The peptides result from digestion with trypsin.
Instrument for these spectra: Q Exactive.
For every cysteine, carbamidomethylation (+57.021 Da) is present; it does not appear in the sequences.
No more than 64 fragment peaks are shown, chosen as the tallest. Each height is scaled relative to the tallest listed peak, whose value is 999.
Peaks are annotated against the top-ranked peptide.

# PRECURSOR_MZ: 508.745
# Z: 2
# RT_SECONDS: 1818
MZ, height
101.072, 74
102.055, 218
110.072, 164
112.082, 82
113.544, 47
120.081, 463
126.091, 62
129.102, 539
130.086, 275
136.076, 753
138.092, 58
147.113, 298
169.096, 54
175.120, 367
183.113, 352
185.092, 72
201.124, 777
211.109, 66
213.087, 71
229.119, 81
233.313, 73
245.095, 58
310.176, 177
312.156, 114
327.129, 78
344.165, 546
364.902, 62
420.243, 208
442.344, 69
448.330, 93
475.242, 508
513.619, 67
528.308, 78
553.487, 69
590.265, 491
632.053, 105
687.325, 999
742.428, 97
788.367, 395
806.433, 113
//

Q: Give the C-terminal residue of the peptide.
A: R, that is, arginine.

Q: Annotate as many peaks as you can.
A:
175.12	y1
475.24	y3
590.27	y4
687.33	y5
344.17	y5(2+)
788.37	y6
229.12	b2
211.11	b2-H2O
312.16	b3-H2O
102.06	a1
201.12	a2
185.09	int. PD-CO
213.09	int. PD
327.13	int. PDN

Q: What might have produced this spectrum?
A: EVTPDNWR
Estimated probability: 99%

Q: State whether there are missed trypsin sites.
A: No, none.